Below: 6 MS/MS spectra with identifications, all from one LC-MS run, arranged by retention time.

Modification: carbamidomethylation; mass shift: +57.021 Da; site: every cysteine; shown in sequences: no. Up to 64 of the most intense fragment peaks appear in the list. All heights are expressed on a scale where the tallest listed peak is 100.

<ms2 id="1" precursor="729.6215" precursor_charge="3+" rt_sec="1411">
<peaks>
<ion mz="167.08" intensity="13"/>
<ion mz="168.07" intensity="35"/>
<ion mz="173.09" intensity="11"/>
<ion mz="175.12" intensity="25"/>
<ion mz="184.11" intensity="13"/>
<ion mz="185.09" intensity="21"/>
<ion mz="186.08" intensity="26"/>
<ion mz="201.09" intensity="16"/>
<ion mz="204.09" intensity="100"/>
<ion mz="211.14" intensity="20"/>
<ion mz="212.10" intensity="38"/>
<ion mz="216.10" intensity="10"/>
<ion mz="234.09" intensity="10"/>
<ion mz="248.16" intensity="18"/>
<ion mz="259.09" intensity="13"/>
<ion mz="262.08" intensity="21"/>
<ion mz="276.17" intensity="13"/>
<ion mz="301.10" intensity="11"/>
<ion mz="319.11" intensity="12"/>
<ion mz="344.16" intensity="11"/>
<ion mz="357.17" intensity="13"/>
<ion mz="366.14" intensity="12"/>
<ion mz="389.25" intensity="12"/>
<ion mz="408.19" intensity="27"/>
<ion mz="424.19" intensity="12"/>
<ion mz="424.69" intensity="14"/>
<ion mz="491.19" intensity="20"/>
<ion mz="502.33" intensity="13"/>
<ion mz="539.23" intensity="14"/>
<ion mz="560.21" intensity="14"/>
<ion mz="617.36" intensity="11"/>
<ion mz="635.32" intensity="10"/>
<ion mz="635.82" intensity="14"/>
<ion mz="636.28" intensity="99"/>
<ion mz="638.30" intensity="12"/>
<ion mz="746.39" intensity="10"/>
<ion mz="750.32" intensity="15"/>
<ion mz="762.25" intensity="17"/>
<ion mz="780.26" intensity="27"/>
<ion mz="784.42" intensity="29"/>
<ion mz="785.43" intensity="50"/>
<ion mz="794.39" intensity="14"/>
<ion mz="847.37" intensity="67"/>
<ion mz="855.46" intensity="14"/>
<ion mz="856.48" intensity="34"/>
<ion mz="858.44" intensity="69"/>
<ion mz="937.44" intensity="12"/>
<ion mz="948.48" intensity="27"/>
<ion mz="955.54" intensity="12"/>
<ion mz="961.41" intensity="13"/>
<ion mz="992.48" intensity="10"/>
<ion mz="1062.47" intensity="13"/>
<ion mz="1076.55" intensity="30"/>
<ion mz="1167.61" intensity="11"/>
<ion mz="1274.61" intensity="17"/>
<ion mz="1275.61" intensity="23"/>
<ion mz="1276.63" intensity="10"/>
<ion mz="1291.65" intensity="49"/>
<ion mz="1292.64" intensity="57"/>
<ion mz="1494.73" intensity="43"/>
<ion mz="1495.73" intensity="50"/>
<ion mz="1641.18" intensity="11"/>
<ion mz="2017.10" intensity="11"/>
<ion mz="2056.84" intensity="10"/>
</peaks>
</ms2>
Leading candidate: TCGTACEPSCTNPNPMCTK at M+1
Conf.: 99%
Identified fragments:
  234.09 a2
  248.16 y2
  262.08 b2
  301.10 b3-H2O
  319.11 b3
  408.19 y3
  424.19 y7^2
  424.69 y7^2 M+1
  491.19 b5
  539.23 y4
  560.21 int PSCTN
  636.28 y5
  750.32 y6
  762.25 b7-H2O
  780.26 b7
  847.37 y7
  961.41 y8
  1062.47 y9

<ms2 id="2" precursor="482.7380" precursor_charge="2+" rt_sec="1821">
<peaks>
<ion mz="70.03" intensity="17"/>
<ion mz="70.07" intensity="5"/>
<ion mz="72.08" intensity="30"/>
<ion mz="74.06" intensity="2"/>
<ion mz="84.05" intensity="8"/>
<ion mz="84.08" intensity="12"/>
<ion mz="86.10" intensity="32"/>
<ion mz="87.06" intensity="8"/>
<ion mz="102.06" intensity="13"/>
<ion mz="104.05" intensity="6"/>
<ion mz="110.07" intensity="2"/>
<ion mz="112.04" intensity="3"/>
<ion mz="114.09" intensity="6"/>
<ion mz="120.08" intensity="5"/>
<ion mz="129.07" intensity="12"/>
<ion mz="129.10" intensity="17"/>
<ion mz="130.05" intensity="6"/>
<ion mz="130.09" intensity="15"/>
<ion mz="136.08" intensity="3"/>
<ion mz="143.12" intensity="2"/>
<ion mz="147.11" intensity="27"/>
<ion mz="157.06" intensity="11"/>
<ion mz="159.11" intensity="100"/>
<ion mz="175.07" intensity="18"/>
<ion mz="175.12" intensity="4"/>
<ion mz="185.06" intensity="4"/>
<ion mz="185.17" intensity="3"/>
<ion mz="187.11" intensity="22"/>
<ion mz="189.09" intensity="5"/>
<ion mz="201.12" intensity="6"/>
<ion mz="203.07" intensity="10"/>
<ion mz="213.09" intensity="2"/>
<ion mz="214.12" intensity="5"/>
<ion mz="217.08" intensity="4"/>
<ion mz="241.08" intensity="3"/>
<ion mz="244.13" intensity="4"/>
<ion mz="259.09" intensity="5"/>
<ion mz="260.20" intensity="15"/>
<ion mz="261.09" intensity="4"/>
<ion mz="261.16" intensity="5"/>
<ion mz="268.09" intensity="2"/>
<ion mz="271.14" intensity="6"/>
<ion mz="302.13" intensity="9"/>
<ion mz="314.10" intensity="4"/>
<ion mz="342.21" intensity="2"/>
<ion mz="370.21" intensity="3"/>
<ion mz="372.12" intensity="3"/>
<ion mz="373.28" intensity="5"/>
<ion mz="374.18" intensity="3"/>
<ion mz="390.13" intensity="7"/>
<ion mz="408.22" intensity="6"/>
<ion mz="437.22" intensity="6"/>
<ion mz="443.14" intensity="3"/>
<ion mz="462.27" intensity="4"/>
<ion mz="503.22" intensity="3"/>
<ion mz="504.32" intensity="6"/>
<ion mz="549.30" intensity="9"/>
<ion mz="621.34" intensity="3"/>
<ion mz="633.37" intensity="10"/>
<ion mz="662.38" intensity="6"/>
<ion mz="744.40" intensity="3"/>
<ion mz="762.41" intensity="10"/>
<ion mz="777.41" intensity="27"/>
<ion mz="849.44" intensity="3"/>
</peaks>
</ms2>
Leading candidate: N[+0.9840]SEEMIIK
Conf.: 99%
Identified fragments:
  84.05 E-H2O immonium
  84.08 K-NH3 immonium
  86.10 L/I immonium
  102.06 E immonium
  104.05 M immonium
  129.10 y1-H2O
  130.09 y1-NH3
  147.11 y1
  175.07 a2
  185.06 b2-H2O
  203.07 b2
  260.20 y2
  314.10 b3-H2O
  372.12 int EEM-H2O
  373.28 y3
  374.18 int EMI
  390.13 int EEM
  443.14 b4-H2O
  503.22 int EEMI
  504.32 y4
  633.37 y5
  744.40 y6-H2O
  762.41 y6
  849.44 y7

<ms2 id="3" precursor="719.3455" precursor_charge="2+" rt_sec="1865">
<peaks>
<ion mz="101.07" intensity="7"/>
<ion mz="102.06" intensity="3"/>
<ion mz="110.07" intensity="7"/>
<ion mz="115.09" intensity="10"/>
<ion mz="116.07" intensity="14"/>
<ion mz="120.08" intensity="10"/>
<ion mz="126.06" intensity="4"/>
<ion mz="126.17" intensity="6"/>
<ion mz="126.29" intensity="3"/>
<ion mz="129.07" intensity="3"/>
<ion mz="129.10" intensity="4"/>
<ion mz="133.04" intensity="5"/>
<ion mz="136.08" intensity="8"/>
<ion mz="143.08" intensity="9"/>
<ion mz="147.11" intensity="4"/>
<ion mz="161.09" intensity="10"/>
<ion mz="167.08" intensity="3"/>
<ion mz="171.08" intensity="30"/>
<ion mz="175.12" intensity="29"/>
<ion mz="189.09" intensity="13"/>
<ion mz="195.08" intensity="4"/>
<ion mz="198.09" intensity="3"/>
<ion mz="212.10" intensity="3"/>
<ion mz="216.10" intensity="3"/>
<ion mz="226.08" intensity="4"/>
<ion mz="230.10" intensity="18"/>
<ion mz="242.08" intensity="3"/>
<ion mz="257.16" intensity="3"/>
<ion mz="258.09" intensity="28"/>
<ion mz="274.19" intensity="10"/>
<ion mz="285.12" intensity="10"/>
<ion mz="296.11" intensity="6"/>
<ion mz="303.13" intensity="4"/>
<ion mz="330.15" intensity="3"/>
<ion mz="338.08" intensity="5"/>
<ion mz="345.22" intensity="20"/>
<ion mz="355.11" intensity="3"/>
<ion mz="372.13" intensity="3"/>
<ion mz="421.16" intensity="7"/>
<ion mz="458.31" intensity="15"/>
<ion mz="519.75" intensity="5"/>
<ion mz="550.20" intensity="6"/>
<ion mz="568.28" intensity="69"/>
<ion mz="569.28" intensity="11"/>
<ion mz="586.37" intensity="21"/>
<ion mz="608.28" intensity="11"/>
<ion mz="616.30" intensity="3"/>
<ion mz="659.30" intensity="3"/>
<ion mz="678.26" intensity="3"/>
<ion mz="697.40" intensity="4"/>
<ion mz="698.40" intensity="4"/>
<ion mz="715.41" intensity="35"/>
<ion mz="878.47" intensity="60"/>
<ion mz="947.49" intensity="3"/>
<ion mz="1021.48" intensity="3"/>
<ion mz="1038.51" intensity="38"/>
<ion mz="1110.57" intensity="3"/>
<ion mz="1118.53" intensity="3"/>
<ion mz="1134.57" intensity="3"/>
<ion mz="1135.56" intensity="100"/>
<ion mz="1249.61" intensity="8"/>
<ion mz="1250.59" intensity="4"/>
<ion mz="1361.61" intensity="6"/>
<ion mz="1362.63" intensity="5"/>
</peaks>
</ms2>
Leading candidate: STNPCYQ[+0.9840]QLAVR
Conf.: 98%
Identified fragments:
  101.07 Q immonium
  133.04 C(cam) immonium
  136.08 Y immonium
  161.09 a2
  171.08 b2-H2O
  175.12 y1
  189.09 b2
  198.09 int TN-H2O
  212.10 int NP
  216.10 int TN
  230.10 int PC-CO
  257.16 y2-NH3
  258.09 int PC
  274.19 y2
  285.12 b3-H2O
  303.13 b3
  345.22 y3
  372.13 int NPC
  421.16 int PCY
  458.31 y4
  519.75 y8^2
  550.20 int PCYQ[+0.9840]
  568.28 y9^2
  586.37 y5
  678.26 int PCYQ[+0.9840]Q
  715.41 y6
  878.47 y7
  1021.48 y8-NH3
  1038.51 y8
  1118.53 y9-NH3
  1135.56 y9
  1249.61 y10

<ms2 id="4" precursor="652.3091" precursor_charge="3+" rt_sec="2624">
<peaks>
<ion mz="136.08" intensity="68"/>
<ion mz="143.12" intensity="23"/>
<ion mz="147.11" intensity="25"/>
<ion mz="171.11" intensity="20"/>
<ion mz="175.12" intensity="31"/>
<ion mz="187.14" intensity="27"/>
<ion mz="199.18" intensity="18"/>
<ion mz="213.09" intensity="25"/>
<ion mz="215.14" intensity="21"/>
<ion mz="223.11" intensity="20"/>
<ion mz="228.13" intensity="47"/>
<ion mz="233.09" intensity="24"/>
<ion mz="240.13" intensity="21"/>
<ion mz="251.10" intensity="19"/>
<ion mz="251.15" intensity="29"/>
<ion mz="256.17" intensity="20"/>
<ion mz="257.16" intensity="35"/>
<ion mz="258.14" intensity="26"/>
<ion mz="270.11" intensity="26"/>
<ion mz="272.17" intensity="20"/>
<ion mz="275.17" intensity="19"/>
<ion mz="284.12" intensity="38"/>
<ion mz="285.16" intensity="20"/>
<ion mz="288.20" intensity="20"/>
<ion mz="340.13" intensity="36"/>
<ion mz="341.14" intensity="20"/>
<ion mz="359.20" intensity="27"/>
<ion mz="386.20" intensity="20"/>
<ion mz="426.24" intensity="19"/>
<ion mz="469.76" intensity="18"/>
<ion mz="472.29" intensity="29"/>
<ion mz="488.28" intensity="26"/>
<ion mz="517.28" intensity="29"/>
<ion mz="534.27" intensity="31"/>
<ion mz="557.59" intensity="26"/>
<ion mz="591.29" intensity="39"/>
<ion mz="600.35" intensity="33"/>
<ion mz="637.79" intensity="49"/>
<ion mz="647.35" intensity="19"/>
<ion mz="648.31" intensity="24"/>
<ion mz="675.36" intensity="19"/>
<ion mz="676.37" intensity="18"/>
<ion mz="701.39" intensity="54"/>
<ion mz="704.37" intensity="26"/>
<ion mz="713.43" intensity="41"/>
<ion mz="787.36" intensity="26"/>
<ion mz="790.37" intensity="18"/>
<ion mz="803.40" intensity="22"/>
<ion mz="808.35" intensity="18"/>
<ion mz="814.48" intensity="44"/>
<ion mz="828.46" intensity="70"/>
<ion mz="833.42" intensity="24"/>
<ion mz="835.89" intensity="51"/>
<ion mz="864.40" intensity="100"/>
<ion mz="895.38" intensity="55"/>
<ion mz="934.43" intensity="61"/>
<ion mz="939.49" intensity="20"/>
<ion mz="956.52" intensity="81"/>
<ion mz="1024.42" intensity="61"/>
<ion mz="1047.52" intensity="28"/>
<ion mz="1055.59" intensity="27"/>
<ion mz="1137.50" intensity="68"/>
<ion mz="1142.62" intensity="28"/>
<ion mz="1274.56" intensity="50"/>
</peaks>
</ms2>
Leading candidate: GGLGPDALHLESCMNQQK
Conf.: 99%
Identified fragments:
  147.11 y1
  228.13 b3
  257.16 y2-H2O
  258.14 y2-NH3
  270.11 int GPD
  275.17 y2
  284.12 int PDA
  285.16 b4
  341.14 int GPDA
  386.20 y3-NH3
  517.28 y4
  534.27 int PDALH
  637.79 y10^2
  647.35 int PDALHL
  648.31 y5
  787.36 y13^2
  808.35 y6
  835.89 y14^2
  864.40 y15^2
  895.38 y7
  1024.42 y8
  1137.50 y9
  1274.56 y10

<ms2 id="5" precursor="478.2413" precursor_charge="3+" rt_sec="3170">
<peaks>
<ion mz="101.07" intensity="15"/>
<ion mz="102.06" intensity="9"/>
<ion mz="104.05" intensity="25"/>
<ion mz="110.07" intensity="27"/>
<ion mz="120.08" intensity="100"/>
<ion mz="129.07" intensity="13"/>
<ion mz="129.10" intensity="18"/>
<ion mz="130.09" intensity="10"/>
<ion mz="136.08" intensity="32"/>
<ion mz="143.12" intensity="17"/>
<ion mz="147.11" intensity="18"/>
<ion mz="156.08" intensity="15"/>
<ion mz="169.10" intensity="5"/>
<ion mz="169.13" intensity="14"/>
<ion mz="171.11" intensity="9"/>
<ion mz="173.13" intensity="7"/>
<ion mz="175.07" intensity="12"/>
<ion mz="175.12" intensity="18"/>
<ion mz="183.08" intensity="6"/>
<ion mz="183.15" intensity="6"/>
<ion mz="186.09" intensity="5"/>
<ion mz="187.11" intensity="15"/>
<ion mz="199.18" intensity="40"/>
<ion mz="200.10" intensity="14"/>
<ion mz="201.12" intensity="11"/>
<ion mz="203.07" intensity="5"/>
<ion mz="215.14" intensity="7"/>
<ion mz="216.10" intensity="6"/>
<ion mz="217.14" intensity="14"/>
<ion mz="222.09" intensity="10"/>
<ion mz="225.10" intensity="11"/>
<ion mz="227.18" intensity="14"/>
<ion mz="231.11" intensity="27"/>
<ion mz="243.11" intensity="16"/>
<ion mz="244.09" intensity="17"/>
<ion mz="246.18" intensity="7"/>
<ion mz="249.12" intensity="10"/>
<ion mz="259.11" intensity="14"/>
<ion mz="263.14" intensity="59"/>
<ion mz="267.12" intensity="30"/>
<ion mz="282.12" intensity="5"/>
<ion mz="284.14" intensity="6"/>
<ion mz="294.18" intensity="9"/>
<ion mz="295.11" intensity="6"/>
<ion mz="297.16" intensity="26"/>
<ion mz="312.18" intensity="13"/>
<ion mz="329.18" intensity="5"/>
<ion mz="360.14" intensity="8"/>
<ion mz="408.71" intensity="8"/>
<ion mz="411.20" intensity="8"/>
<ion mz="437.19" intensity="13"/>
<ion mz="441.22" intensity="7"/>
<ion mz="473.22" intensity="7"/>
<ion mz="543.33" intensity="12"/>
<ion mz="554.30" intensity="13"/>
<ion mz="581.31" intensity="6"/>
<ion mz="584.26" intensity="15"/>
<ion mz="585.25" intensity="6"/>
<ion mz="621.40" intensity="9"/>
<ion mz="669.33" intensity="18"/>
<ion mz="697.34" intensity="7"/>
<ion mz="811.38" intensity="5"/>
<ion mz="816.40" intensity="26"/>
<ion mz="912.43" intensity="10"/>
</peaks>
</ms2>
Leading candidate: ILMYTNLFGHSH
Conf.: 99%
Identified fragments:
  104.05 M immonium
  110.07 H immonium
  120.08 F immonium
  136.08 Y immonium
  156.08 y1
  199.18 a2
  225.10 y2-H2O
  227.18 b2
  243.11 y2
  282.12 int GHS
  329.18 int TNL
  437.19 y4
  584.26 y5
  697.34 y6
  811.38 y7
  912.43 y8

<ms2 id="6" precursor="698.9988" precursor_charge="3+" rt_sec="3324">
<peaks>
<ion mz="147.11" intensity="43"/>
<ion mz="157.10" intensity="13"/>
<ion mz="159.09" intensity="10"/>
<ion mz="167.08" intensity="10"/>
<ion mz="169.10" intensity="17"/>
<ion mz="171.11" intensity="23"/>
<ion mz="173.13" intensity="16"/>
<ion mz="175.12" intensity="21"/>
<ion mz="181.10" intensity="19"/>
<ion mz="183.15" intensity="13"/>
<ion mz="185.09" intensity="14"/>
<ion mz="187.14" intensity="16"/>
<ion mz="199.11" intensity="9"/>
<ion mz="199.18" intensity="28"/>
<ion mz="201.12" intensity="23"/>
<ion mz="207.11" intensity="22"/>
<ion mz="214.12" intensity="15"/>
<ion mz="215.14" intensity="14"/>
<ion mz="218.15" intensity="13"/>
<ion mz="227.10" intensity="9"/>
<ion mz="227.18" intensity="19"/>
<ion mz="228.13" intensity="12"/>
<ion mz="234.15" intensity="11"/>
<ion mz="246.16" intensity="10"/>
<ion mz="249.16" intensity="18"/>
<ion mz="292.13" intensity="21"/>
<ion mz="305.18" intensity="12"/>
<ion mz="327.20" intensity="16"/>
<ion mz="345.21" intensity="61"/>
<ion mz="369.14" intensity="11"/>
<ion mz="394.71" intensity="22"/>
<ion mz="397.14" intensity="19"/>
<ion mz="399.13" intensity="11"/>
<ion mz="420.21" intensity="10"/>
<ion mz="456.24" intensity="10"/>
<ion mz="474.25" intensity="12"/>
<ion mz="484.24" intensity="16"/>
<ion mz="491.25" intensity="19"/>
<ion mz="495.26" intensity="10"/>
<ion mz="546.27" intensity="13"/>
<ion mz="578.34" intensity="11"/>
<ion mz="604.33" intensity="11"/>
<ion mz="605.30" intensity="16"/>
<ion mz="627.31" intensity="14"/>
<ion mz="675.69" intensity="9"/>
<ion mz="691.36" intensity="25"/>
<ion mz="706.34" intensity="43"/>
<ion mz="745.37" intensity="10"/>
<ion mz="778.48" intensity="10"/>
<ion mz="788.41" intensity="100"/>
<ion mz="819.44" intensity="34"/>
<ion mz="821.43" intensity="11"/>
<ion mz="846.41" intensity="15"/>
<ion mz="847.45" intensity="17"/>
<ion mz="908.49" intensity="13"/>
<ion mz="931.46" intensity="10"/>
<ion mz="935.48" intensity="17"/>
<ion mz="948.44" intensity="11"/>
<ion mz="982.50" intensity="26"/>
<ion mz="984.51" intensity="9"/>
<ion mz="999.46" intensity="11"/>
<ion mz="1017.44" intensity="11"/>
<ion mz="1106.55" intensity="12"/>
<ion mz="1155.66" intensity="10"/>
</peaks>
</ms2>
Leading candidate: AAAANLDMGSDAAFPSLADASK at M+1
Conf.: 99%
Identified fragments:
  147.11 y1
  214.12 b3
  234.15 y2
  305.18 y3
  394.71 y8^2
  420.21 y4
  484.24 int PSLAD
  491.25 y5
  495.26 b6-NH3
  604.33 y6
  627.31 b7
  691.36 y7
  788.41 y8
  935.48 y9
  1017.44 b11

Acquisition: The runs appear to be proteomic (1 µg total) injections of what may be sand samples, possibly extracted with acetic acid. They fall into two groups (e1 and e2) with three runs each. The proteins had been digested by trypsin. These are HCD spectra.